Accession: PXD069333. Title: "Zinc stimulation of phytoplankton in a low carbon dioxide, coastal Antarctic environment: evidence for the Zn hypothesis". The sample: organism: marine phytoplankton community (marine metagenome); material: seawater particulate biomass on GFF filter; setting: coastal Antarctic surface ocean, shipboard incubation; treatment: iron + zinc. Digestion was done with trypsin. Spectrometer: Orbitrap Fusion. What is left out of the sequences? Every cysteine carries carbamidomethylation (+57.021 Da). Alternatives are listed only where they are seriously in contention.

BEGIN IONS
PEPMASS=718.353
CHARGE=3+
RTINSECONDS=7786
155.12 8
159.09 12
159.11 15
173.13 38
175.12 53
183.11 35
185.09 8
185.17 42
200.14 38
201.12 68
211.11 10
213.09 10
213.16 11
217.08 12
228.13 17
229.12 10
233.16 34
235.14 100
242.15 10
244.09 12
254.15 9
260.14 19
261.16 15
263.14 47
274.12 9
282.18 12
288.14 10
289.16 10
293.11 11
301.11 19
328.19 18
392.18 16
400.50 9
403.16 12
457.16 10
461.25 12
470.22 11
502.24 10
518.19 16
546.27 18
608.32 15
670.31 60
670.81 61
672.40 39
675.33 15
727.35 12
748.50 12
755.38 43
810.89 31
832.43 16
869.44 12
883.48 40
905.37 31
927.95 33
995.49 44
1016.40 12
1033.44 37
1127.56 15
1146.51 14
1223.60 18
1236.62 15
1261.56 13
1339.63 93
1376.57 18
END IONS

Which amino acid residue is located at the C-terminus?
The residue is arginine (R).

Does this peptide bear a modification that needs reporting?
None.

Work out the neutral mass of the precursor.
2152.037 Da = 3 × (m/z − 1.00728).

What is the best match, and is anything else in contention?
ISVTDQGLPDEDKFFATNR
Certainty: 0.99
Alternative assignments: none in contention

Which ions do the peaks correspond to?
173.13,a2
175.12,y1
183.11,b2-H2O
201.12,b2
282.18,b3-H2O
289.16,y2
301.11,internal DQG
457.16,internal PDED
461.25,y4
608.32,y5
670.31,y11++
670.81,y11++ iso1
755.38,y6
810.89,y14-NH3++
883.48,y7
1127.56,y9
1339.63,y11